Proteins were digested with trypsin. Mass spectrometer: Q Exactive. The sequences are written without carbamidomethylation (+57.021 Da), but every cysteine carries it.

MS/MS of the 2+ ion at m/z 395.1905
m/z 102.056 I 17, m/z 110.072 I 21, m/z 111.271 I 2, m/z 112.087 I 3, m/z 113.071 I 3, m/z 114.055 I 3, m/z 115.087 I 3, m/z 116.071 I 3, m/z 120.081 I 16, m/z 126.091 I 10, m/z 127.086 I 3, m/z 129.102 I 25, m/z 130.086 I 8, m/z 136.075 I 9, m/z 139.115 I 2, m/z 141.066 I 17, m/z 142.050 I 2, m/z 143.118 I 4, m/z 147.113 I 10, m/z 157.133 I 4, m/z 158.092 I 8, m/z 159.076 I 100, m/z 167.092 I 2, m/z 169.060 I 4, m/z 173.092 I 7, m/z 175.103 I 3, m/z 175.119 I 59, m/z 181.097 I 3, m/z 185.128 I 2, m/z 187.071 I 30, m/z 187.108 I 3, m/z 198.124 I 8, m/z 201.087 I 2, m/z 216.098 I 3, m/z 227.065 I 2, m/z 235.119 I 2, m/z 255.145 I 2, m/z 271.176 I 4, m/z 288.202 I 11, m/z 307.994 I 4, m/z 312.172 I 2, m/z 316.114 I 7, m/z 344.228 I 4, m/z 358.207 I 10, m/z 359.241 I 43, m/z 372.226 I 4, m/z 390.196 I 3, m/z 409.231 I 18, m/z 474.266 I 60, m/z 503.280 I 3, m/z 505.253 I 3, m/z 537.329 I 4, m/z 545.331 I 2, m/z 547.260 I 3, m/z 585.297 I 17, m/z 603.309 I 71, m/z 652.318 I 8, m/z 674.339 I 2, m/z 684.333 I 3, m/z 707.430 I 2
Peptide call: DAEDALR (weak, 50%) or DAEDAIR (weak, 50%)
Measured neutral mass: 788.366 Da
Annotated peaks, taking the likeliest candidate: {"102.056": "Imm-E", "112.087": "Imm-R-NH3", "157.133": "internal AL-CO", "158.092": "y1-NH3", "159.076": "a2", "169.060": "b2-H2O", "173.092": "internal AE-CO", "175.119": "y1", "185.128": "internal AL", "187.071": "b2", "201.087": "internal AE", "271.176": "y2-NH3", "288.202": "y2", "316.114": "b3", "359.241": "y3", "474.266": "y4", "585.297": "y5-H2O", "603.309": "y5", "674.339": "y6"}